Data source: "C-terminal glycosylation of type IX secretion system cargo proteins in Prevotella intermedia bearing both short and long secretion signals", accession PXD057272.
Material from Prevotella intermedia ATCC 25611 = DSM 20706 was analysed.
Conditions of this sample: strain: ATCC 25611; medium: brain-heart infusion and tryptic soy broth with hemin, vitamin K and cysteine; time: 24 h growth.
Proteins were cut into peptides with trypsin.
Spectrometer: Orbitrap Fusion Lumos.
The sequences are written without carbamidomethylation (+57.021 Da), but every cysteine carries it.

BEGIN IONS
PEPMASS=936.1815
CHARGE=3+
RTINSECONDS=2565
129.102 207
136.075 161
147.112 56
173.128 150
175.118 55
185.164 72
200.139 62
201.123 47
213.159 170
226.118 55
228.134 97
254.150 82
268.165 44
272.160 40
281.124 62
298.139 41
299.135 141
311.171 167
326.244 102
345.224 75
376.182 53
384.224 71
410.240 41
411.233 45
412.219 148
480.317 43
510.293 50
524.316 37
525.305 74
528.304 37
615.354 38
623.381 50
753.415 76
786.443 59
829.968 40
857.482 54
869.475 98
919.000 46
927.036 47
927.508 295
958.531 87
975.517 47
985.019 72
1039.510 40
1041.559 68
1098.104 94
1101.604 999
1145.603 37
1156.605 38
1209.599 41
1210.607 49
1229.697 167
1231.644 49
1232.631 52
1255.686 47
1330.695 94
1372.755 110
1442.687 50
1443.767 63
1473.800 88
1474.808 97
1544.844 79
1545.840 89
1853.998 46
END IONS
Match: SIPSNILLDPQGKIVASDLRGEDLQK
ID confidence: 90%
Alternatives: none
Mods: none
Chemical formula: C122H208N34O41
Calculated monoisotopic mass: 2805.5236 Da
Precursor mass error: -0.3 ppm
Bond coverage: 10 of 25
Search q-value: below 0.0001
Order not fixed by the main ion series: S1-I2, P3-I6, P10-G12, V15-D18, L19-Q25
Peak labels:
129.10: y1-H2O
147.11: y1
173.13: a2
201.12: b2
281.12: int PSN-H2O
299.14: int PSN
411.23: int PQGK
412.22: int IPSN
524.32: int PQGKI
525.31: int PSNIL
786.44: y14²⁺
869.48: y24³⁺
919.00: y17-NH3²⁺
927.51: y17²⁺
958.53: y8
985.02: y18²⁺
1041.56: y19²⁺
1098.10: y20²⁺
1330.70: y12
1443.77: y13
1854.00: y17